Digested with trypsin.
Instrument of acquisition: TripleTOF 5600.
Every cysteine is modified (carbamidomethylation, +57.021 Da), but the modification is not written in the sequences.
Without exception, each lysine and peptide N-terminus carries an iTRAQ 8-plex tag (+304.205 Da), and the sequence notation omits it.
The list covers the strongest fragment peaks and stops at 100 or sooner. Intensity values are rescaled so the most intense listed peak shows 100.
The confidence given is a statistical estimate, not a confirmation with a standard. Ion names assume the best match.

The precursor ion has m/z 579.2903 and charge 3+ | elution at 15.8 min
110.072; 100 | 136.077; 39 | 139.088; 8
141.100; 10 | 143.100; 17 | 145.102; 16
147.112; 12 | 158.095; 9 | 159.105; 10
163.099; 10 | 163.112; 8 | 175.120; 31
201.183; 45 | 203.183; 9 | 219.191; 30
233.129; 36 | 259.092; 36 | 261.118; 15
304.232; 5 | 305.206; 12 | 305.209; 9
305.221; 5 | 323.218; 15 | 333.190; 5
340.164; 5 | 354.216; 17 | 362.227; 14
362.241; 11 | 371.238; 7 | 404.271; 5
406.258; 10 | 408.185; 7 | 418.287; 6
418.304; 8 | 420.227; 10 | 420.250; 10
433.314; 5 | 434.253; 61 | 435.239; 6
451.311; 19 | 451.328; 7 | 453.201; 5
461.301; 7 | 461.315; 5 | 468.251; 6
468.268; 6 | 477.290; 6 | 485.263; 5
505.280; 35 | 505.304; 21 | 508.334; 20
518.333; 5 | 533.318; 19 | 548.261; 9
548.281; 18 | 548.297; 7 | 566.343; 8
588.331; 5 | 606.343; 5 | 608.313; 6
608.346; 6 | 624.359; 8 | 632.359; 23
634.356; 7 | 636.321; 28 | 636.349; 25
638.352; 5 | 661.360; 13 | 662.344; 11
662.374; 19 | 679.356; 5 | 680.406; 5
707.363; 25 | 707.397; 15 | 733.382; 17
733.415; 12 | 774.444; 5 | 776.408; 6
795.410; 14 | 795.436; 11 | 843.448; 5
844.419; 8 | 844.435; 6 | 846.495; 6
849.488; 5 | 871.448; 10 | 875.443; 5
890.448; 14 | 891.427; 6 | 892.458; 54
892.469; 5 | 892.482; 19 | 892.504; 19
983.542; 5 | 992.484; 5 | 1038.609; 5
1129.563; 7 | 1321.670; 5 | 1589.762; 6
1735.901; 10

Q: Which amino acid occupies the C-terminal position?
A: R = arginine.

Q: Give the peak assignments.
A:
y_1 175.120
y_3 371.238
y_5 632.359
y_6 795.410
y_7 892.469
b_1 434.253
b_3 636.321
b_4 707.363
b_5 844.435
y_1-NH3 158.095
y_3-NH3 354.216
y_4-NH3 468.251
y_7-NH3 875.443
a_1 406.258
a_2 477.290
a_3 608.346
imm. H 110.072
imm. Y 136.077
whole tag 305.209

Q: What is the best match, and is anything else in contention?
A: EAMAHPYFNPVR
Confidence: very strong, 99%
Other contenders: nothing close

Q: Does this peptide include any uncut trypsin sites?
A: No site was missed.